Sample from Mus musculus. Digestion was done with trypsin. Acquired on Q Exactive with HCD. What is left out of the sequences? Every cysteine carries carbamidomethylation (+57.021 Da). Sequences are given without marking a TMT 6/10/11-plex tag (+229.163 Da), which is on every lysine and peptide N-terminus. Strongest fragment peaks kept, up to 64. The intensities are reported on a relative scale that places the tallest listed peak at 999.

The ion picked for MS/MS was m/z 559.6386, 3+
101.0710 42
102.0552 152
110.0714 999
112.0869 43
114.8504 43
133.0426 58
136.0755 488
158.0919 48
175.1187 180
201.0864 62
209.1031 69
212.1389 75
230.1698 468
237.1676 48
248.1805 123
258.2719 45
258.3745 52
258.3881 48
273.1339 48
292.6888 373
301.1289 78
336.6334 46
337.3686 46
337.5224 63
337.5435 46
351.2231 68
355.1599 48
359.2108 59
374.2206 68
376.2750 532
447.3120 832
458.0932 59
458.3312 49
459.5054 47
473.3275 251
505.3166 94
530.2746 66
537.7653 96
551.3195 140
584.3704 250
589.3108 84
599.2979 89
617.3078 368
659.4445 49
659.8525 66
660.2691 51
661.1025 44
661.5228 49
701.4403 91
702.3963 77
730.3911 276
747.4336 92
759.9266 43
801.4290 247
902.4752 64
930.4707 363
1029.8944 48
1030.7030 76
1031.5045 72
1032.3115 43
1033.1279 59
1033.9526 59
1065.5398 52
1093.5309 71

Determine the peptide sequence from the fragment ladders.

The precursor is at m/z 559.6386, its charge is 3+, and its neutral mass is 1675.894 Da.

Reading the y ions from the C-terminus, with water plus a proton (19.018) as the start:
y1 376.2750: +357.2572 = K(+229.16)
y2 447.3120: +71.0370 = A
y3 584.3704: +137.0584 = H
y4 747.4336: +163.0632 = Y
From the last y ion up to MH+: 929.47 = a gap (residues unknown)

Beginning at a proton (1.007), read the b ions from the N-terminus:
b1 359.2108: +358.2035 = E with the terminal +229.16
b 530.2746: +171.0638 = a gap (could be G + N, in either order)
b 617.3078: +87.0332 = S
b 730.3911: +113.0833 = L/I
b 801.4290: +71.0379 = A
b 930.4707: +129.0417 = E
b 1093.5309: +163.0602 = Y
Subtract the last b ion from the whole peptide (MH+, less water): 565.36 = a gap (residues unknown)

So far the sequence reads E<171.0638>SLAEYHAK, with masses in place of the unread parts. I and L are not distinguished.

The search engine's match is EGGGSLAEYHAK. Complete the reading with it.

- GGG: calculated 171.064, observed 171.0638
Total: 1675.894 Da calculated, 1675.894 Da from the precursor.

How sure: 99%
Explained peaks: imm. H = 110.0714, y2+ = 447.3120, y1+ = 376.2750, imm. Y = 136.0755, whole tag = 230.1698, y3++ = 292.6888, b5+ = 617.3078, b8+ = 930.4707, b6+ = 730.3911, y3+ = 584.3704, b7+ = 801.4290, imm. E = 102.0552, y4+ = 747.4336, b5-H2O+ = 599.2979, a5+ = 589.3108, internal YH = 301.1289, a6+ = 702.3963, b9+ = 1093.5309, internal HA = 209.1031, y4++ = 374.2206, y11++ = 659.8525, b4+ = 530.2746, a8+ = 902.4752, internal AE = 201.0864, b1+ = 359.2108, a9+ = 1065.5398, internal YH-CO = 273.1339